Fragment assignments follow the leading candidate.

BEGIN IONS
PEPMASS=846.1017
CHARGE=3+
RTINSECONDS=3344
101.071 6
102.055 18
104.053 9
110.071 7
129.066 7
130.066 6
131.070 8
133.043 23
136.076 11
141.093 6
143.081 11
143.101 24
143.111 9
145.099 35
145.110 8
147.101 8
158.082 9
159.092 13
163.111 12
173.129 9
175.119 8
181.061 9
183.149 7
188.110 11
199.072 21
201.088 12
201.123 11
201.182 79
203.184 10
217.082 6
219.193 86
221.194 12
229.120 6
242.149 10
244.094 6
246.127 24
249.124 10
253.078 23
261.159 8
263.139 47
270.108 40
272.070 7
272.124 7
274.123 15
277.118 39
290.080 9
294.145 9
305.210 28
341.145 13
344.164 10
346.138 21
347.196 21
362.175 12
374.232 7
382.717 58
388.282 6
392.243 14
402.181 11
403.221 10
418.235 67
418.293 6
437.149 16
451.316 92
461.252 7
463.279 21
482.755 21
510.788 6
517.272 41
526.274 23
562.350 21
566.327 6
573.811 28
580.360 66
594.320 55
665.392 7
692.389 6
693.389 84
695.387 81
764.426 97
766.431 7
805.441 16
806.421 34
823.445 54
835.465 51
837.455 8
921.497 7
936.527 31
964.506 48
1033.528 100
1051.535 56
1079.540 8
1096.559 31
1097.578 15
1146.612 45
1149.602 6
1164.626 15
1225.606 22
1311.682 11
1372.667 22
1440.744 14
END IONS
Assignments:
1033.528 b8-H2O
764.426 b5
451.316 y1
693.389 b4
695.387 y3
580.360 y2
1051.535 b8
594.320 b3
823.445 y4
835.465 b6
964.506 b7
1146.612 b9-H2O
277.118 FE internal
806.421 y4-NH3
936.527 y5
1096.559 y6
305.210 tag ion
246.127 C(cam)L-CO internal
133.043 imm. C(cam)
1372.667 y8
1225.606 y7
199.072 ES-H2O internal
562.350 y2-H2O
463.279 b2
102.055 imm. E
437.149 FEC(cam) internal
805.441 y4-H2O
274.123 C(cam)L internal
1164.626 b9
392.243 b1
1440.744 b11
201.088 AE internal
402.181 C(cam)LQ internal
143.081 AA internal
201.123 SI internal
1311.682 b10
403.221 y4-H2O^2
242.149 LQ internal
249.124 FE-CO internal
104.053 imm. M
290.080 EC(cam) internal
173.129 SI-CO internal
261.159 IF internal
1079.540 y6-NH3
272.124 AAE internal
665.392 a4
272.070 EC(cam)-H2O internal
101.071 imm. Q
217.082 ES internal
566.327 a3
244.094 QD internal
Interpretation: (itraq8)-SAMVAAESIFEC(cam)LQDEK(itraq8), probability 99%
PTMs: an iTRAQ 8-plex tag on the N-terminus, carbamidomethylation on C12 and an iTRAQ 8-plex tag on K17 | Formula: C95[13C]14H178N26[15N]2O36S2 | Theoretical neutral mass: 2535.2810 Da | Precursor error: +0.9 ppm | Explained intensity: 61% | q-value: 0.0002 | Observed mass: 2535.283 Da

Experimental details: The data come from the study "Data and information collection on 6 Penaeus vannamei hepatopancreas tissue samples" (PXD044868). Sample: Penaeus vannamei. Recorded for this sample: material: hepatopancreas; treatment: white spot syndrome virus infection; time: 12 h post infection. The protein sample was treated with trypsin for digestion. MS/MS acquired on Q Exactive HF.